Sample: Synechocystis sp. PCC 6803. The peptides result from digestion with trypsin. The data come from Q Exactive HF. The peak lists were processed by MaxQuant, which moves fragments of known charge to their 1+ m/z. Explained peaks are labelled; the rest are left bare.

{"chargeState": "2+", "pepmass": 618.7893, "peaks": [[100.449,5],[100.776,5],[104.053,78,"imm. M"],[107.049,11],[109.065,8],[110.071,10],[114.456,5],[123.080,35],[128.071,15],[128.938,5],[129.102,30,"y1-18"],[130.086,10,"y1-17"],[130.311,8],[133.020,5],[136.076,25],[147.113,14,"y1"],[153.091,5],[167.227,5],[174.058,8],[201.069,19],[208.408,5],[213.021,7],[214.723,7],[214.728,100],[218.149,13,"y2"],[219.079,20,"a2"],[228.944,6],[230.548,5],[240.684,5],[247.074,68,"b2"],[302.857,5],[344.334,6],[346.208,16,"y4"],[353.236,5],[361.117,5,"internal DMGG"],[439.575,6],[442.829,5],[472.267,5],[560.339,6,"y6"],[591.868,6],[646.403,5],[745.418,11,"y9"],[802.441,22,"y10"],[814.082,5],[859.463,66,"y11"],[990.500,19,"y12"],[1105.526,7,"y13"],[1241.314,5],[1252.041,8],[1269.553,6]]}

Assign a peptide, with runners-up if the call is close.
  MDMGGGGATLGAAK - 99%

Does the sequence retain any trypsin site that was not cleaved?
Count: 0.

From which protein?
Probable cytosol aminopeptidase (pepA, P73971), residues 282 to 295.

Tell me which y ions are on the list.
y1, y2, y4, y6, y9, y10, y11, y12 and y13.

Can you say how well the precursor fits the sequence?
Calculated m/z: 618.7892; error: +0.2 ppm.